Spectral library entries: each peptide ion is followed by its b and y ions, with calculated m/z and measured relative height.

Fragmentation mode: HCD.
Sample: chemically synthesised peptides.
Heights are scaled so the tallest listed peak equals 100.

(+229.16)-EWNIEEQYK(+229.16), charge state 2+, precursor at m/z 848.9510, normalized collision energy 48
```text
{359.213, 100%} <b1+>
{376.276, 22%} <y1+>
{539.339, 10%} <y2+>
{545.292, 25%} <b2+>
{659.335, 38%} <b3+>
{667.398, 3%} <y3+>
{772.419, 7%} <b4+>
{796.440, 2%} <y4+>
{901.462, 5%} <b5+>
{925.483, 1%} <y5+>
{1030.504, 2%} <b6+>
```

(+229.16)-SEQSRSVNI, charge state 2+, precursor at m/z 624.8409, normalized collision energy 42
```text
{132.102, 14%} <y1+>
{246.145, 30%} <y2+>
{317.202, 47%} <b1+>
{409.222, 81%} <b5++>
{446.245, 79%} <b2+>
{452.738, 47%} <b6++>
{502.272, 33%} <b7++>
{559.294, 72%} <b8++>
{574.303, 100%} <b3+>
{588.346, 9%} <y5+>
{661.335, 49%} <b4+>
{675.378, 16%} <y6+>
{803.437, 33%} <y7+>
{817.437, 5%} <b5+>
{932.480, 21%} <y8+>
```

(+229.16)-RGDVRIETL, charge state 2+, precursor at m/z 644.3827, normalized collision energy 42
```text
{132.102, 11%} <y1+>
{233.150, 20%} <y2+>
{329.198, 2%} <b4++>
{362.192, 2%} <y3+>
{386.271, 15%} <b1+>
{407.248, 29%} <b5++>
{443.293, 6%} <b2+>
{463.790, 3%} <b6++>
{475.276, 1%} <y4+>
{528.312, 23%} <b7++>
{558.320, 100%} <b3+>
{578.835, 13%} <b8++>
{631.377, 4%} <y5+>
{657.388, 8%} <b4+>
{730.446, 96%} <y6+>
{845.473, 2%} <y7+>
{902.494, 12%} <y8+>
```

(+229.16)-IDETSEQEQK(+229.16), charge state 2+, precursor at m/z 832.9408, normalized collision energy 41
```text
{343.254, 42%} <b1+>
{376.276, 52%} <y1+>
{458.281, 100%} <b2+>
{504.334, 54%} <y2+>
{587.324, 43%} <b3+>
{633.377, 24%} <y3+>
{688.371, 19%} <b4+>
{761.435, 27%} <y4+>
{775.404, 20%} <b5+>
{890.478, 9%} <y5+>
{904.446, 32%} <b6+>
{977.510, 28%} <y6+>
{1032.505, 32%} <b7+>
{1078.558, 13%} <y7+>
{1161.547, 32%} <b8+>
{1207.600, 19%} <y8+>
{1322.627, 28%} <y9+>
```

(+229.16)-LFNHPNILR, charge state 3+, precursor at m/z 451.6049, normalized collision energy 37
```text
{175.119, 30%} <y1+>
{288.203, 12%} <y2+>
{306.695, 18%} <y5++>
{343.254, 34%} <b1+>
{371.216, 5%} <b4++>
{375.224, 2%} <y6++>
{401.287, 17%} <y3+>
{476.764, 7%} <b6++>
{490.323, 49%} <b2+>
{515.330, 56%} <y4+>
{604.366, 100%} <b3+>
{612.383, 99%} <y5+>
{741.424, 10%} <b4+>
{749.442, 3%} <y6+>
{863.485, 2%} <y7+>
{1010.553, 1%} <y8+>
```

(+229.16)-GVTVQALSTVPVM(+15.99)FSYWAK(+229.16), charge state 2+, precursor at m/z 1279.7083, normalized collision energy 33
```text
{376.276, 77%} <y1+>
{386.260, 32%} <b2+>
{447.313, 32%} <y2+>
{487.308, 39%} <b3+>
{586.376, 84%} <b4+>
{633.392, 42%} <y3+>
{714.435, 81%} <b5+>
{785.472, 100%} <b6+>
{796.456, 19%} <y4+>
{883.488, 26%} <y5+>
{898.556, 90%} <b7+>
{985.588, 42%} <b8+>
{1030.556, 26%} <y6+>
{1086.636, 48%} <b9+>
{1185.704, 77%} <b10+>
{1373.713, 65%} <y9+>
```

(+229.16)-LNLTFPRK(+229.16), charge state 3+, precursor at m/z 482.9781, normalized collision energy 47
```text
{315.218, 5%} <y3++>
{343.254, 36%} <b1+>
{376.276, 53%} <y1+>
{388.753, 2%} <y4++>
{457.297, 100%} <b2+>
{495.819, 1%} <y6++>
{532.377, 1%} <y2+>
{552.840, 3%} <y7++>
{570.381, 34%} <b3+>
{629.430, 3%} <y3+>
{671.429, 15%} <b4+>
{776.498, 2%} <y4+>
{818.497, 3%} <b5+>
{877.546, 2%} <y5+>
{1104.673, 2%} <y7+>
```

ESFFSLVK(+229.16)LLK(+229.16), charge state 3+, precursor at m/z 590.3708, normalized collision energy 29
```text
{217.082, 5%} <b2+>
{364.150, 10%} <b3+>
{376.276, 63%} <y1+>
{480.355, 76%} <y4++>
{489.360, 58%} <y2+>
{511.219, 4%} <b4+>
{529.889, 82%} <y5++>
{584.334, 14%} <b8++>
{586.431, 40%} <y6++>
{598.251, 3%} <b5+>
{602.444, 43%} <y3+>
{629.947, 100%} <y7++>
{640.876, 4%} <b9++>
{703.481, 61%} <y8++>
{777.015, 15%} <y9++>
```